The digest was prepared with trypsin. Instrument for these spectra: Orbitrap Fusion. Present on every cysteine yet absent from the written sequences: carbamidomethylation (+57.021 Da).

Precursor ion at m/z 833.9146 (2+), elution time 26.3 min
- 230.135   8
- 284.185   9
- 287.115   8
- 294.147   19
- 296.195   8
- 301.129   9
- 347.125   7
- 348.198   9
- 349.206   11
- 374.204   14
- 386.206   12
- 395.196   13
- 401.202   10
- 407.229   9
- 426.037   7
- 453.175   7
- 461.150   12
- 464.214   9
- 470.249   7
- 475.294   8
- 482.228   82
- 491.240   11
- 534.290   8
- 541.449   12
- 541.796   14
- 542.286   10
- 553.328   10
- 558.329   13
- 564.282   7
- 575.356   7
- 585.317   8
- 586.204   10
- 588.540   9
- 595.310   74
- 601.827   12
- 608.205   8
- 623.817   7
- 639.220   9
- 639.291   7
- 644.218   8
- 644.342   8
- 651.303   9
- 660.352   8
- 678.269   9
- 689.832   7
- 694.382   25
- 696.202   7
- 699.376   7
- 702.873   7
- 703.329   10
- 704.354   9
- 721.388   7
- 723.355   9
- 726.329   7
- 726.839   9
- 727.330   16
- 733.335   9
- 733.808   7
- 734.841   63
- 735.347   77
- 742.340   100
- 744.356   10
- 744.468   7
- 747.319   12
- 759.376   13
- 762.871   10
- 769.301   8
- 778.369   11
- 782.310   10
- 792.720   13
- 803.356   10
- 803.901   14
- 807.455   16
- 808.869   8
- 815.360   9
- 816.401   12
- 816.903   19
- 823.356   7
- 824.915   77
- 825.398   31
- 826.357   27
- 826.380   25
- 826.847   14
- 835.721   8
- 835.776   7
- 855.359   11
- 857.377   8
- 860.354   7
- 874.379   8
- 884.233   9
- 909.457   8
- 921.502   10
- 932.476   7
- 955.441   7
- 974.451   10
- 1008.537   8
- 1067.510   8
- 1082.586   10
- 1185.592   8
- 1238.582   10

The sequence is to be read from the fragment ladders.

Neutral precursor mass: 1665.815 Da, from m/z 833.9146 at charge 2+.

y series | from C-terminus | start H2O + H+ (19.018):
y2 294.147: +275.129 = possibly F + Q, or K + M(+15.99) (order not shown)
y3 395.196: +101.049 = T
y4 482.228: +87.032 = S
y5 595.310: +113.082 = L/I
y6 694.382: +99.072 = V
y7 807.455: +113.073 = L/I
y8 921.502: +114.047 = N
y9 1008.537: +87.035 = S
y11 1238.582: +230.045 = tentatively D + D
The last y ion falls 428.24 short of MH+, which corresponds to a stretch of undetermined residues

b ladder as read from the N-terminus, with a proton (1.007) as the base:
b ion 860.354: +859.347 = a stretch of undetermined residues
b ion 1185.592: +325.238 = a stretch of undetermined residues

That gives <gap 428.24><gap 230.045>SNLVLST<gap 275.129>; these steps do not settle the rest. Mass does not tell L from I, so L stands for either.

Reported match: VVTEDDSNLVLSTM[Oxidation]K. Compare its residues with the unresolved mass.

428.24: VVTE, 428.227 by calculation
230.045: DD, 230.054 by calculation
275.129: M[Oxidation]K, 275.130 by calculation
Total: 1665.813 Da calculated, 1665.815 Da from the precursor.

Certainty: 99%
Peak identities: y2 (294.147) | y3 (395.196) | int(TEDD) (461.150) | y4-H2O (464.214) | y4 (482.228) | y5 (595.310) | y6 (694.382) | y13-NH3^2+ (726.329) | y13^2+ (734.841) | y13^2+ isotope (735.347) | y7 (807.455) | precursor-H2O^2+ (824.915) | precursor-NH3^2+ (825.398) | b8 (860.354) | y8 (921.502) | b9-H2O (955.441) | y9 (1008.537) | b11 (1185.592) | y11 (1238.582)